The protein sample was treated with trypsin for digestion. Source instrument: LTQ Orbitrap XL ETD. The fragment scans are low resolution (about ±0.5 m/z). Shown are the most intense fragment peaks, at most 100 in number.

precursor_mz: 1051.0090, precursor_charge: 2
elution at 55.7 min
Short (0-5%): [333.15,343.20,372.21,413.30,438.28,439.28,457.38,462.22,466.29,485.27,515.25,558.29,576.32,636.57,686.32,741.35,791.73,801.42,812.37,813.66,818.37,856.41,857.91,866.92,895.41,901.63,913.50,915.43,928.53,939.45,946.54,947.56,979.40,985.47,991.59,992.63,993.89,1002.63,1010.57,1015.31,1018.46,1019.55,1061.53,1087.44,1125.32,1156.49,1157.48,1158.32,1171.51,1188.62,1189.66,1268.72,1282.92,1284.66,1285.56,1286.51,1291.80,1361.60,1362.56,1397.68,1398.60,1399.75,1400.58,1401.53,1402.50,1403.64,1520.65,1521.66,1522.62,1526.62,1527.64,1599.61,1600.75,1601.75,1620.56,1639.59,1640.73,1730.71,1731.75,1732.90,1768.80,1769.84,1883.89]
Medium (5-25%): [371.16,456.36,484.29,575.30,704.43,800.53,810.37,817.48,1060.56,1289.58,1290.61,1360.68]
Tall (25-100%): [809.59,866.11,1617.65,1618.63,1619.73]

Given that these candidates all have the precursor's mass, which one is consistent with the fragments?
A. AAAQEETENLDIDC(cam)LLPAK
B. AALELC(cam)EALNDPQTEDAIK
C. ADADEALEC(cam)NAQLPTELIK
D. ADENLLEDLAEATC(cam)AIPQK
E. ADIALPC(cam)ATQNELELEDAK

Choice E, ADIALPC(cam)ATQNELELEDAK. Number of matched b and y ions: 6 for A, 5 for B, 7 for C, 5 for D and 28 for E.

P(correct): 99%
Annotation: 371.16 is b4, 372.21 is b4 13C, 456.36 is a5, 462.22 is y4, 484.29 is b5, 485.27 is b5 13C, 575.30 is y5, 576.32 is y5 13C, 704.43 is y6, 800.53 is y14-H2O++ or y7-NH3, 809.59 is y14++, 817.48 is y7, 818.37 is y7 13C, 866.11 is y15++, 901.63 is y16++, 928.53 is y8-H2O, 946.54 is y8, 947.56 is y8 13C, 1060.56 is y9, 1061.53 is y9 13C, 1171.51 is y10-NH3, 1188.62 is y10, 1189.66 is y10 13C, 1289.58 is y11, 1290.61 is y11 13C, 1360.68 is y12, 1361.60 is y12 13C, 1397.68 is b13, 1398.60 is b13 13C, 1526.62 is b14, 1527.64 is b14 13C, 1617.65 is y14, 1618.63 is y14 13C, 1730.71 is y15